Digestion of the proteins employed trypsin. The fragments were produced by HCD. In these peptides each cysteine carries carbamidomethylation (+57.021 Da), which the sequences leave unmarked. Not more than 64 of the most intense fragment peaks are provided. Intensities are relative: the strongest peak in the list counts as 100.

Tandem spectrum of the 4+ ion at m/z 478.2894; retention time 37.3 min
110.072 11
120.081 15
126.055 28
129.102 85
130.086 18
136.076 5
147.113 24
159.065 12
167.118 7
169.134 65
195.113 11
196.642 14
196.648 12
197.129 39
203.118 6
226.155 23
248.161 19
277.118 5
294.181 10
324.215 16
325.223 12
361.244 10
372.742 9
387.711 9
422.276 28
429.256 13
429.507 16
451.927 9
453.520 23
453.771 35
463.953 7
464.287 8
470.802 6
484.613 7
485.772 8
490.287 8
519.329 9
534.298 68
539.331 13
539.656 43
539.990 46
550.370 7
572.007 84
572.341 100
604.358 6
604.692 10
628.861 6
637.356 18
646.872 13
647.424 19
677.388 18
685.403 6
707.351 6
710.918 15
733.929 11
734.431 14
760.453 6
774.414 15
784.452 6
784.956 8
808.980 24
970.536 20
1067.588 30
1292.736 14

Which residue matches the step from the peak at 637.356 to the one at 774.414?
Peak-to-peak difference 137.058; matches histidine (H), residue mass 137.059.

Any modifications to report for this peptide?
No modifications to list.

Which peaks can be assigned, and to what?
imm(H) 110.07, imm(F) 120.08, y1-H2O 129.10, y1-NH3 130.09, y1 147.11, PP-CO internal 167.12, a2 169.13, PP internal 195.11, b2 197.13, KP internal 226.16, y2 248.16, FE internal 277.12, b3 294.18, PVK internal 325.22, y3 361.24, y6 2+ 387.71, b8 2+ 422.28, y15 4+ 429.26, y15 4+ 13C 429.51, y16 4+ 453.52, y16 4+ 13C 453.77, b9 2+ 470.80, y8 2+ 485.77, y4 490.29, b10 2+ 519.33, y9 2+ 534.30, y14 3+ 539.66, y14 3+ 13C 539.99, PVKPK internal 550.37, y15 3+ 572.01, y15 3+ 13C 572.34, y16 3+ 604.36, y16 3+ 13C 604.69, y5 637.36, y11 2+ 646.87, PPVKPK internal 647.42, PPVHFE internal 707.35, y13 2+ 760.45, y6 774.41, y14 2+ 808.98, y8 970.54, y9 1067.59, y11 1292.74

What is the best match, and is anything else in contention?
VPPPVKPKPPVHFEITK
Certainty: confident, 99%